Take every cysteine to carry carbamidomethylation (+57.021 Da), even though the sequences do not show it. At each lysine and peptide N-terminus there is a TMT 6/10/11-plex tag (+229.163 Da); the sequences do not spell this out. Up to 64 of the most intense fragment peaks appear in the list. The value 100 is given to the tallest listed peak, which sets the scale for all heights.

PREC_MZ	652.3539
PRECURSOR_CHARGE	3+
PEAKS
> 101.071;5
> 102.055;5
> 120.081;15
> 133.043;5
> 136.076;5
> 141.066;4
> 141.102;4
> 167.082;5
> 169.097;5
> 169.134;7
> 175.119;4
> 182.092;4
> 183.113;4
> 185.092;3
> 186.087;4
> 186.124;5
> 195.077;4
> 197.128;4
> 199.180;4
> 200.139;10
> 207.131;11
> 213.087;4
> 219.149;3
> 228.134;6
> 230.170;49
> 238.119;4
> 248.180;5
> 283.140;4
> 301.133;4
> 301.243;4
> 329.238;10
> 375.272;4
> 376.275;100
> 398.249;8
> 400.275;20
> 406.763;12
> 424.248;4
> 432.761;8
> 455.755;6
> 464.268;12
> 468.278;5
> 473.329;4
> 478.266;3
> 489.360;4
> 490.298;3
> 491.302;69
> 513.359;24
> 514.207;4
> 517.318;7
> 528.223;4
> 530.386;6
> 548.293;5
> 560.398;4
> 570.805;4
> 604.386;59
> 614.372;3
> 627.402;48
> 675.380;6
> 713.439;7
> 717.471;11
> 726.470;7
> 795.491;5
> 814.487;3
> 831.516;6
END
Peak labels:
376.275	y1
491.302	y2
604.386	y3
717.471	y4
831.516	y5
329.238	b1
400.275	b2
513.359	b3
627.402	b4
726.470	b5
814.487	y5-NH3
795.491	b6-H3PO4
301.243	a1
186.087	internal-AN
200.139	internal-LN-CO
228.134	internal-LN
133.043	immonium C(cam)
230.170	tag ion
Shortlist: {"VALNVS[Phospho]CANLLDK": "99%"}
Molecular formula: C76[13C]8H146N19[15N]2O27PS
Precursor error: +1.8 ppm
Matched intensity: 64%
Backbone bonds with an ion: 10 of 12
Species: Homo sapiens
Neutral mass: 1954.040 Da

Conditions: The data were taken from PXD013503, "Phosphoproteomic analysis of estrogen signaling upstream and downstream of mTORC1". Sample from Homo sapiens. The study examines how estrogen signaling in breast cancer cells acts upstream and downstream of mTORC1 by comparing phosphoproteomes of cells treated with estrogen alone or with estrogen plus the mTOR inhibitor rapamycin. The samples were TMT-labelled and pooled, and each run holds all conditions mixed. Recorded for this sample: strain: MCF-7; material: cells; mixed conditions: estrogen; estrogen plus rapamycin. Analysis was carried out on Q Exactive.